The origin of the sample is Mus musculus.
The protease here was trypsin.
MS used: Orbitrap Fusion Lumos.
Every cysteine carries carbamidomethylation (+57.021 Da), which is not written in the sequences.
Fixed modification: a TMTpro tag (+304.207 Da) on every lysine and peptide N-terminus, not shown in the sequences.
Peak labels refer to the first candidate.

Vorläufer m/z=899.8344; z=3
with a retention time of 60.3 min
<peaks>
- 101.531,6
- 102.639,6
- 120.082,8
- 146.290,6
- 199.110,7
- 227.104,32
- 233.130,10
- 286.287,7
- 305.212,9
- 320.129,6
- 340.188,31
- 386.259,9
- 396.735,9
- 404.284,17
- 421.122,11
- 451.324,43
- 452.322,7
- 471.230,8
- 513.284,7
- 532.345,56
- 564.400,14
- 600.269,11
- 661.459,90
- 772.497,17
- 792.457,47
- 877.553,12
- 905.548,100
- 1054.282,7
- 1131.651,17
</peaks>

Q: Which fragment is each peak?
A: 199.110: internal PE-CO, 227.104: internal PE, 340.188: internal LPE, 404.284: b1+, 421.122: internal MEC, 451.324: y1+, 471.230: internal PELM, 532.345: b2+, 564.400: y2+, 600.269: internal PELME, 661.459: y3+, 772.497: y4-NH3+, 792.457: b4+, 877.553: a5+, 905.548: b5+, 1131.651: b7+

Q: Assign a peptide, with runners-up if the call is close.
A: VQPYLPELMECMLQPLK [near certain]

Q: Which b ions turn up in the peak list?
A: b1, b2, b4, b5 and b7.